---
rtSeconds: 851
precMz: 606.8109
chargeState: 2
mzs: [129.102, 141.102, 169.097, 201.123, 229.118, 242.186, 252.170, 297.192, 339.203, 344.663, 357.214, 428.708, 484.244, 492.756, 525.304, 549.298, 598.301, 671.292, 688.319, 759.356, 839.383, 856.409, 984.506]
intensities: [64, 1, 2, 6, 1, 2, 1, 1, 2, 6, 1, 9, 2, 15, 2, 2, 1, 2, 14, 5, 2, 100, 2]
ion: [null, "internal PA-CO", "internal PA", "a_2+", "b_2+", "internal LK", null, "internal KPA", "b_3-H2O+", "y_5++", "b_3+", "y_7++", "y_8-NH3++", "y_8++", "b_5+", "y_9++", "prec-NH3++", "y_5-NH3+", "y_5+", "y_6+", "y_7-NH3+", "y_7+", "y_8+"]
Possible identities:
- DLKPAPQQC(cam)R (0.99)
Modified residues: carbamidomethylation on C9
Elemental formula: C50H85N17O16S
Calculated mass: 1211.6081 Da
Mass error: -0.7 ppm
Bond coverage: 5 of 9
Precursor neutral mass: 1211.607 Da
Order not fixed by the main ion series: P6-R10

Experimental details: Recorded for this sample: run type: standard. Fragmentation | HCD. No biological sample was used; the peptides were synthesised.